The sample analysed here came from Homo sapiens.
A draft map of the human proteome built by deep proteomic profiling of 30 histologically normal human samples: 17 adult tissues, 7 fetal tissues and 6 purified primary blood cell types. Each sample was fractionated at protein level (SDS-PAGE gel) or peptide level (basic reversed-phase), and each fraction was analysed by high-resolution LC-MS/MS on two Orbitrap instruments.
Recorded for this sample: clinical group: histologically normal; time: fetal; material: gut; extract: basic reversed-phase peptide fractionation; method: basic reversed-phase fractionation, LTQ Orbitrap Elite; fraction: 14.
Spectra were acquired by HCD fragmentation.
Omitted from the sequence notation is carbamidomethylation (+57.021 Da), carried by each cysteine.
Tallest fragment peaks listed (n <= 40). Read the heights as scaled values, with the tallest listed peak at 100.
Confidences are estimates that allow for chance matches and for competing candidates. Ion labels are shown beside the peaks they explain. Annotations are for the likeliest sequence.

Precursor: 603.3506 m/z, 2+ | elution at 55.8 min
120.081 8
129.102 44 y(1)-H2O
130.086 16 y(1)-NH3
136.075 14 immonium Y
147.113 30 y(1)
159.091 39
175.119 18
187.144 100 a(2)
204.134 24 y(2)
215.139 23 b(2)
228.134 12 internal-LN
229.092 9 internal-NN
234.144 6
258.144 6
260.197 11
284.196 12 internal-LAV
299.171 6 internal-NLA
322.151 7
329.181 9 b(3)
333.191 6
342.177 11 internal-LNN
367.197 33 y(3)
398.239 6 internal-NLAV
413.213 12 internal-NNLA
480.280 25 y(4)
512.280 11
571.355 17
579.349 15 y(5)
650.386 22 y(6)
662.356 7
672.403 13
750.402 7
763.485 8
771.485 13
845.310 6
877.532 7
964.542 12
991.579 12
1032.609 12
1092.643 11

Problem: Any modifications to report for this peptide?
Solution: None.

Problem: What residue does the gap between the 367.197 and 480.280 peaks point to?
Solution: Difference 113.083, in line with leucine or isoleucine (L/I) (residue mass 113.084).

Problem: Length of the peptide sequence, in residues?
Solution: It has 11 residues.

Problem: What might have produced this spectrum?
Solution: TLNNLAVLYGK (secure, 99%)

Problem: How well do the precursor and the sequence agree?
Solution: Calc. m/z 603.3481, error +4.2 ppm.

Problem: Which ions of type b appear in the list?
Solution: b2 and b3.